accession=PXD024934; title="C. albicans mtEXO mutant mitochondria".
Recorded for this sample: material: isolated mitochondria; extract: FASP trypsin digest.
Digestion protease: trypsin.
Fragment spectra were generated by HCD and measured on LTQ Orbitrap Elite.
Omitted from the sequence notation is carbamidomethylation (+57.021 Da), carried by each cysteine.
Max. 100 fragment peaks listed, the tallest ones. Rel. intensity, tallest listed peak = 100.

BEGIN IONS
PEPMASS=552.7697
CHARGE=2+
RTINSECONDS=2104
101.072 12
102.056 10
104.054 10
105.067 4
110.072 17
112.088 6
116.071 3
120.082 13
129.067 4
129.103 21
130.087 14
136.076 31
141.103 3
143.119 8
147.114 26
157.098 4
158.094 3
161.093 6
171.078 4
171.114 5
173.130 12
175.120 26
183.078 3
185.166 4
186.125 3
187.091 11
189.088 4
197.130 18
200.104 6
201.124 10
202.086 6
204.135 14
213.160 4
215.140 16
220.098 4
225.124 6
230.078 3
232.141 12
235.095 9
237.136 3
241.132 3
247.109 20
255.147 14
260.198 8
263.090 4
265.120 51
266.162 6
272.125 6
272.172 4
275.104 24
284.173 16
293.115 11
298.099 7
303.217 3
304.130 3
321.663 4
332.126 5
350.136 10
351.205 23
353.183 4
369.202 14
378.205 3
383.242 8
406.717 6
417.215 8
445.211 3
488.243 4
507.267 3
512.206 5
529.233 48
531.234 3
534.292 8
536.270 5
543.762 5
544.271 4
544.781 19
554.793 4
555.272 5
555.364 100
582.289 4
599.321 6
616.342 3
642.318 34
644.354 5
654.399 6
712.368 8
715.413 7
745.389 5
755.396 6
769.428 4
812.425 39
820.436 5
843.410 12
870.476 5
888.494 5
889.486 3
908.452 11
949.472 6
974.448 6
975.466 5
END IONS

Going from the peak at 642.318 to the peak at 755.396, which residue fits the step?
The gap is 113.078, which matches leucine or isoleucine (L/I), residue mass 113.084.

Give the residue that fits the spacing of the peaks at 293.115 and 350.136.
Peak-to-peak difference 57.021; matches glycine (G), residue mass 57.021.

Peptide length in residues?
9 amino acid residues.

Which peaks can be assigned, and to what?
175.120 -> y1 +R, 232.141 -> y2 +G, 369.202 -> y3 +H, 529.233 -> y4 +C, 265.120 -> y4²⁺, 642.318 -> y5 +I, 321.663 -> y5²⁺, 755.396 -> y6 +L, 378.205 -> y6²⁺, 812.425 -> y7 +G, 406.717 -> y7²⁺, 488.243 -> y8²⁺ +Y, 293.115 -> b2 +EY, 350.136 -> b3 +G, 158.094 -> y1-NH3, 512.206 -> y4-NH3, 275.104 -> b2-H2O, 332.126 -> b3-H2O, 445.211 -> b4-H2O, 102.056 -> a1, 543.762 -> prec-H2O²⁺, 110.072 -> immonium H, 112.088 -> immonium R-NH3, 136.076 -> immonium Y

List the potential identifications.
1. EYGLICHGR	0.99

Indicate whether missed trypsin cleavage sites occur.
It has none.

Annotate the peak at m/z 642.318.
The peak at m/z 642.318 comes from y5, that is, the last 5 residues (ICHGR), charge 1+.

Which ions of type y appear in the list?
y1, y2, y3, y4, y5, y6, y7 and y8.

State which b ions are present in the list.
b2 and b3.